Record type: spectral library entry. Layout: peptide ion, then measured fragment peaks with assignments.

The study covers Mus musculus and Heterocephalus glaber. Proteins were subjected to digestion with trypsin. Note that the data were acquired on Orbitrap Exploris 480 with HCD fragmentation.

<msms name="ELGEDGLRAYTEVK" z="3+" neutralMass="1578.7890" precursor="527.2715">
<mz>120.081 129.066 129.102 130.086 136.076 141.066 147.113 159.077 170.045 187.071 197.129 215.139 225.124 227.936 227.968 228.170 231.099 243.135 246.182 284.089 302.099 357.213 375.227 433.741 434.885 468.233 476.271 493.280 518.793 537.748 559.326 567.299 576.307 628.304 629.311 631.823 639.335 640.826 651.328 660.332 669.193 669.340 710.371 725.877 734.374 759.385 763.415 791.413 792.401 862.412 890.475 906.437 945.441 963.465 1005.513 1017.473 1035.477 1064.500 1074.491 1092.497 1163.586 1164.559 1191.579 1205.583</mz>
<intensity>7 7 19 19 5 13 37 12 5 22 75 52 26 23 3 4 4 5 43 4 6 3 3 5 3 3 8 6 44 3 3 4 47 3 3 9 4 12 5 17 4 100 6 7 3 4 3 15 4 7 7 22 4 7 5 4 7 10 8 58 6 4 13 3</intensity>
<assignment>"" "" "y1-H2O" "y1-NH3" "Y immonium" "" "y1" "internal GE-CO" "" "internal GE" "" "a2" "b2-H2O" "" "" "y2-H2O" "internal TE" "b2" "y2" "internal GED-H2O" "internal GED" "y3-H2O" "y3" "y7(2+)" "" "" "y4" "" "y9(2+)" "" "" "y10-H2O(2+)" "y10(2+)" "" "" "y11-H2O(2+)" "y5" "y11(2+)" "" "y12-H2O(2+)" "" "y12(2+)" "y6" "y13(2+)" "" "" "" "" "" "" "" "" "" "" "" "" "" "" "" "" "" "" "" "b11"</assignment>
</msms>
Conf.: 99%

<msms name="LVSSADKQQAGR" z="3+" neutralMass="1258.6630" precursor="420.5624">
<mz>118.086 129.102 133.465 147.078 147.112 157.061 158.092 175.072 175.120 175.137 185.092 185.165 213.161 227.923 227.955 228.098 244.130 249.090 289.131 297.072 303.178 306.159 342.128 344.200 352.140 370.657 379.658 388.665 402.655 406.129 412.155 417.193 431.234 434.419 435.203 437.229 480.746 515.261 515.756 524.263 542.266 559.297 564.245 573.794 675.279 687.389 693.287 703.273 710.317 802.414 873.459 954.791</mz>
<intensity>5 23 5 8 6 11 9 10 27 5 7 56 8 13 37 10 6 16 6 7 12 35 6 15 22 9 9 100 8 8 8 15 22 5 36 14 17 9 11 64 12 43 67 6 23 27 33 88 6 22 14 5</intensity>
<assignment>"" "" "" "" "" "" "y1-NH3" "" "y1" "" "" "a2" "b2" "" "" "" "" "" "" "" "y3" "" "" "y6(2+)" "" "" "" "" "" "" "" "" "y4" "" "" "y8(2+)" "y9(2+)" "y10-H2O(2+)" "y10-NH3(2+)" "y10(2+)" "y5-NH3" "y5" "" "y11(2+)" "" "y6" "" "" "" "y7" "y8" ""</assignment>
</msms>
Conf.: 99%

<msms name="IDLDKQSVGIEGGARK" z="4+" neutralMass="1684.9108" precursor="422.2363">
<mz>112.198 120.081 127.873 129.102 132.304 143.118 171.114 189.088 201.124 227.955 229.119 244.651 270.144 299.169 299.626 300.167 352.710 360.199 365.714 394.225 431.271 444.154 472.237 488.294 489.230 489.306 524.947 542.798 558.360 582.300 599.330 600.317 617.338 657.432 659.350 663.855 687.327 728.396 730.427 787.442 843.432 973.534</mz>
<intensity>5 5 5 23 5 27 8 6 41 33 15 7 5 6 5 29 5 16 6 12 14 5 7 90 10 11 6 8 13 6 19 12 100 19 10 6 13 9 6 30 15 7</intensity>
<assignment>"" "" "" "y1-H2O" "" "internal GI-CO" "internal GI" "" "a2" "" "b2" "y5(2+)" "" "" "" "y6-H2O(2+)" "" "" "y7(2+)" "y8(2+)" "y4" "" "internal DLDK" "y5" "" "" "y15(3+)" "y11-NH3(2+)" "" "" "y6-H2O" "y6-NH3" "y6" "" "" "y13-H2O(2+)" "" "" "y7" "y8" "" "y10"</assignment>
</msms>
Conf.: 99%

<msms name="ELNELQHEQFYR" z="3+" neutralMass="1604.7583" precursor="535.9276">
<mz>110.071 112.087 120.081 129.103 136.077 175.119 197.129 215.140 225.124 227.950 230.129 231.115 244.093 248.140 258.124 276.135 303.677 338.184 339.167 345.688 357.178 359.174 360.155 390.696 431.196 440.210 440.743 443.211 461.261 462.247 476.266 482.761 485.249 487.258 491.263 495.235 495.771 496.261 504.773 504.872 519.256 527.766 543.262 544.299 560.781 608.293 613.305 615.336 616.302 616.796 625.308 630.295 632.360 665.297 682.325 716.385 733.417 742.352 780.387 834.425 852.440 879.414 898.418 1007.475</mz>
<intensity>3 1 1 1 1 8 6 6 2 5 1 3 3 3 1 2 1 1 3 1 1 1 2 1 1 5 1 1 2 8 1 2 2 7 2 4 18 26 100 2 4 7 2 3 2 2 3 2 2 2 1 1 2 1 2 3 3 6 2 2 2 7 1 3</intensity>
<assignment>"H immonium" "R-NH3 immonium" "F immonium" "" "Y immonium" "y1" "" "a2" "b2-H2O" "" "" "" "" "" "" "" "" "y2" "b3-H2O" "" "b3" "" "" "" "" "y6(2+)" "" "" "" "" "" "" "y3" "" "" "y7-H2O(2+)" "" "" "" "" "" "" "" "" "y8(2+)" "" "y4" "" "y9-H2O(2+)" "y9-NH3(2+)" "y9(2+)" "" "" "" "y10(2+)" "" "" "y5" "" "" "" "y6" "" "y7"</assignment>
</msms>
Conf.: 99%

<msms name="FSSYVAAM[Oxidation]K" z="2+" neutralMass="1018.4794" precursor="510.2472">
<mz>120.081 129.103 136.076 147.114 159.092 162.092 169.134 175.118 189.087 197.128 205.098 207.113 217.099 218.151 223.108 227.918 227.950 230.152 235.108 235.137 251.104 286.120 294.149 301.187 304.129 320.125 322.141 334.178 338.136 338.183 350.170 365.186 366.194 372.225 389.186 401.233 401.733 403.197 421.206 436.222 437.217 439.195 457.206 471.291 474.236 492.242 505.290 508.238 535.292 579.275 604.329 605.337 606.331 634.357 698.355 703.387 705.410 721.389 785.385 801.453 802.458 808.422 854.424 872.424</mz>
<intensity>100 8 7 5 2 11 4 2 5 3 3 37 13 2 9 3 17 3 14 2 6 4 16 6 13 3 2 3 2 3 6 16 2 16 4 2 5 4 4 37 6 2 3 13 3 4 2 3 24 3 2 5 8 10 10 2 2 26 23 4 7 13 2 16</intensity>
<assignment>"F immonium" "y1-H2O" "Y immonium" "y1" "" "" "" "" "" "" "" "a2" "b2-H2O" "" "internal SY-CO" "" "" "y2-CH4SO" "b2" "" "internal SY" "" "y2" "y3-CH4SO" "b3-H2O" "internal SSY-H2O" "b3" "internal YVA" "internal SSY" "" "internal SYV" "y3" "" "y4-CH4SO" "internal VAAM[Oxidation]" "" "" "" "internal SYVA" "y4" "" "" "" "y5-CH4SO" "" "" "" "" "y5" "" "" "" "" "y6-CH4SO" "y6" "" "" "y7-CH4SO" "y7" "" "" "y8-CH4SO" "" "y8"</assignment>
</msms>
Conf.: 99%